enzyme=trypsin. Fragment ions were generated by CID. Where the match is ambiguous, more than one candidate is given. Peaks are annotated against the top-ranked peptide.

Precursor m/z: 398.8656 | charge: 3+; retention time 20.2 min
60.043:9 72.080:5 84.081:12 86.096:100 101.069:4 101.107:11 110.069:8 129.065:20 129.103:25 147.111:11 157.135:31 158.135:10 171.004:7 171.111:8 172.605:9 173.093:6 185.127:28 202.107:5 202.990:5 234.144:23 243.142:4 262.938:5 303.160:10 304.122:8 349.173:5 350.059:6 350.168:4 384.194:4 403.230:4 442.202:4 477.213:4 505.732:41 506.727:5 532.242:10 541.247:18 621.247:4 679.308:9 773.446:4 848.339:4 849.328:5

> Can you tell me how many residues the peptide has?
11 residues in total.

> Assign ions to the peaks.
84.081 is imm K-NH3, 86.096 is imm L/I, 101.069 is int(AG-CO), 101.107 is imm K, 129.065 is int(AG), 129.103 is y1-H2O+, 147.111 is y1+, 157.135 is a2+, 185.127 is b2+, 234.144 is y2+, 349.173 is y3+, 350.168 is b7++, 384.194 is y6++, 477.213 is y8++, 505.732 is y9++, 532.242 is y10-H2O++, 541.247 is y10++

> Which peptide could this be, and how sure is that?
* IAGADDRFN[Deamidated]SK [fairly confident, 95%]

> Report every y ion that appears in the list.
y1, y2, y3, y6, y8, y9 and y10.